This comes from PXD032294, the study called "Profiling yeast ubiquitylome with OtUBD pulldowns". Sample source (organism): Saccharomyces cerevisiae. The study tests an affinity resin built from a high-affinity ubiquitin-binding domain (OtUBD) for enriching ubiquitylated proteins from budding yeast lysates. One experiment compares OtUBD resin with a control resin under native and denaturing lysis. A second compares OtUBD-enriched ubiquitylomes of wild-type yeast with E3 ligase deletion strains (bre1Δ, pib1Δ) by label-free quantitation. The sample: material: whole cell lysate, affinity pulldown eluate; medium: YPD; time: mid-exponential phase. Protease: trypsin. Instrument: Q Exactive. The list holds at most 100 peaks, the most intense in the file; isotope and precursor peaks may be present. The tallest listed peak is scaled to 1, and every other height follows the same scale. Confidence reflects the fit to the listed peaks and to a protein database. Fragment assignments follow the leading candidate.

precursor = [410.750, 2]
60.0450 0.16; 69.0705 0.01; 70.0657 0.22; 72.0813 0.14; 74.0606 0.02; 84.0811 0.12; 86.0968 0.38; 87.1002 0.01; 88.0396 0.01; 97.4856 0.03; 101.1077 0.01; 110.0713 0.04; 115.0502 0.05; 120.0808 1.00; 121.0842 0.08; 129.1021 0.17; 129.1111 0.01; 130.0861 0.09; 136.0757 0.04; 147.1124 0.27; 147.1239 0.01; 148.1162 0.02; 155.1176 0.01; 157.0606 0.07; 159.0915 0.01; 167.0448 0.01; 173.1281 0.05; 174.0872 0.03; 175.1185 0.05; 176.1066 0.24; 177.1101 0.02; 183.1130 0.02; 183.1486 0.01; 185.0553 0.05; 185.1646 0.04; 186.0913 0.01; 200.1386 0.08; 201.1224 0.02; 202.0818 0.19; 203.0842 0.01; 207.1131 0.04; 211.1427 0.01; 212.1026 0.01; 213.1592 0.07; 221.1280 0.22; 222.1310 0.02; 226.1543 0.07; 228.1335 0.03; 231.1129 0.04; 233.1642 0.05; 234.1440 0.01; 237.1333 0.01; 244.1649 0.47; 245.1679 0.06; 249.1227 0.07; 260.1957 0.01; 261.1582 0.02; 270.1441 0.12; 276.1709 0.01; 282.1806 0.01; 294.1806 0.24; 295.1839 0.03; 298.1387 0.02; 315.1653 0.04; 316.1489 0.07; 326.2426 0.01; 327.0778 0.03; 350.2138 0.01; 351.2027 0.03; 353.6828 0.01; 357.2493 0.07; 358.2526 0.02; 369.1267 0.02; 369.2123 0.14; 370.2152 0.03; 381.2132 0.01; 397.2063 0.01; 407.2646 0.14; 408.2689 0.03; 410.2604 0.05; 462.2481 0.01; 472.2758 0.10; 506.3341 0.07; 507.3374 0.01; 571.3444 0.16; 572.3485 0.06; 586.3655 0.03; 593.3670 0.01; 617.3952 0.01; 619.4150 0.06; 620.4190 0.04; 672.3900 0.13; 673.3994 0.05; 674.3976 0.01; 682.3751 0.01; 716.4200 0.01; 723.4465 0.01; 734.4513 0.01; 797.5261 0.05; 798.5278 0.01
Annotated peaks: 60.05 is a1, 72.08 is immonium V, 84.08 is immonium K-NH3, 86.10 is immonium L/I, 87.10 is immonium L/I 13C, 101.11 is immonium K, 120.08 is immonium F, 121.08 is immonium F 13C, 129.10 is y1-H2O, 130.09 is y1-NH3, 147.11 is y1, 148.12 is y1 13C, 174.09 is a2, 185.06 is b2-NH3, 185.16 is int LV-CO, 200.14 is int NL-CO, 202.08 is b2, 203.08 is b2 13C, 213.16 is int LV, 228.13 is int NL, 233.16 is int IF-CO, 261.16 is int IF, 276.17 is y2-H2O, 294.18 is y2, 295.18 is y2 13C, 298.14 is b3-NH3, 315.17 is b3, 326.24 is int LVI, 397.21 is b4-NH3, 407.26 is y3, 408.27 is y3 13C, 506.33 is y4, 507.34 is y4 13C, 619.42 is y5, 620.42 is y5 13C
Candidates, best first:
  SNLVIFK, probability 99%
Modified residues: none
Elemental formula: C39H65N9O10
Calculated monoisotopic mass: 819.4854 Da
Intensity explained: 53%
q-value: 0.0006
Protein: Damage-control phosphatase YMR027W (YMR027W, Q04371)
Protein positions: 376-382
Neutral mass: 819.485 Da